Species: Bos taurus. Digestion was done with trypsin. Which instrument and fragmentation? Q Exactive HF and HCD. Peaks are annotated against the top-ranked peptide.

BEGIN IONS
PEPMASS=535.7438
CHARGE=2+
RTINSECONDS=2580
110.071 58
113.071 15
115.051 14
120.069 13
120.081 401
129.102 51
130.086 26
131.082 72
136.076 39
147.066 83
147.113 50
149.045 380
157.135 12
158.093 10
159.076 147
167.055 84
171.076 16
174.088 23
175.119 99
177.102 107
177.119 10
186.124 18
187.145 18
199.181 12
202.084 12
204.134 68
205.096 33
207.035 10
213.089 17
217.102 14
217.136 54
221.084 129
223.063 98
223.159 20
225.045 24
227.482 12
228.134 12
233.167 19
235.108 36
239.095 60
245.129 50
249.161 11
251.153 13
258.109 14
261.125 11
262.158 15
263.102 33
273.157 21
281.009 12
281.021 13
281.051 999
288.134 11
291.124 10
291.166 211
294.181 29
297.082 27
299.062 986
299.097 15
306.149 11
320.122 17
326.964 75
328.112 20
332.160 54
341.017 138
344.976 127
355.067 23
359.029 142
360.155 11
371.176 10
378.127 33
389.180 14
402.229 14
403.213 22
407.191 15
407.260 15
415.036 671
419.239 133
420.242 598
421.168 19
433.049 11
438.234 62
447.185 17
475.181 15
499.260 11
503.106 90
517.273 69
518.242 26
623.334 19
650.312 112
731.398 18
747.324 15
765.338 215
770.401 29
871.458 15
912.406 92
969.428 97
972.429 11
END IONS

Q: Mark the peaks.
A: {"120.081": "imm(F)", "129.102": "y1-18", "130.086": "y1-17", "131.082": "a2", "147.113": "y1", "159.076": "b2", "186.124": "y2-18", "204.134": "y2", "273.157": "y3-18", "288.134": "b3-18", "291.166": "y3", "306.149": "b3", "320.122": "int(GFD)", "328.112": "int(DDP)", "332.160": "int(PFS)", "360.155": "int(DPF)", "378.127": "int(FDD)", "389.180": "int(PFSG)", "421.168": "b4", "438.234": "y4", "447.185": "int(DPFS)", "475.181": "int(FDDP)", "517.273": "y5-18", "650.312": "y6", "747.324": "y7-18", "765.338": "y7", "912.406": "y8", "969.428": "y9"}

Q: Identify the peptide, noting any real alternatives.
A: TGFDDPFSGK [99%]

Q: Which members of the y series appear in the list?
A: y1, y2, y3, y4, y6, y7, y8 and y9.

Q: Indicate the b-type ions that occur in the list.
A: b2, b3 and b4.